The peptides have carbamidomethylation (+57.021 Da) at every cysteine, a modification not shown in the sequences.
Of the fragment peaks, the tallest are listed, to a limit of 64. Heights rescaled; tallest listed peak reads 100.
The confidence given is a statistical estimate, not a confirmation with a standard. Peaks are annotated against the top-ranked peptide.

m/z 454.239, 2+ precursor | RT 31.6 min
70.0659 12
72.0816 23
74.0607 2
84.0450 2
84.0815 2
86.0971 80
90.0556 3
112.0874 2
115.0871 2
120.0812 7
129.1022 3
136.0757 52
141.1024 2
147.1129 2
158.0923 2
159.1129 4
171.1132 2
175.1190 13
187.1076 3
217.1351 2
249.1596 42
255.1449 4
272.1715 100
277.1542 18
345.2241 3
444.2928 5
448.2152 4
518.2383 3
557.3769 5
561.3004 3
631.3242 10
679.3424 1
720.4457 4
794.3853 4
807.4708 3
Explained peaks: 175.1190 y1 | 272.1715 y2 | 518.2383 y4 | 631.3242 y5 | 794.3853 y6 | 277.1542 b2 | 158.0923 y1-NH3 | 255.1449 y2-NH3 | 249.1596 a2 | 70.0659 immonium P | 86.0971 immonium L/I | 112.0874 immonium R-NH3 | 136.0757 immonium Y
Peptide candidates:
1) LYIMDPR, 0.99
Mods: none
Chemical formula: C41H66N10O11S
Calculated monoisotopic mass: 906.4633 Da
Explained intensity: 80%
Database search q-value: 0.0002
From protein: TolB protein protein (MXAN_2422, Q1D9N1)
Location: 524-530
Neutral mass: 906.463 Da
Probably co-isolated: VSYLVAVR/2 at m/z 453.77, with 187.1076 b2 | 345.2241 y3 | 444.2928 y4 | 557.3769 y5 | 807.4708 y7

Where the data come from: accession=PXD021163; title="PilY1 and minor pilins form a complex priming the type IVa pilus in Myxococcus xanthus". Sampled organism(s): Myxococcus xanthus DK 1622. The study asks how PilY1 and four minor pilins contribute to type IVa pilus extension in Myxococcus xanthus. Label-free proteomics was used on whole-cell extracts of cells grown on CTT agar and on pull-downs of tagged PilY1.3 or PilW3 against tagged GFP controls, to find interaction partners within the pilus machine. Recorded for this sample: strain: DK1622 derivative. The peptides result from digestion with trypsin. MS used: Q Exactive.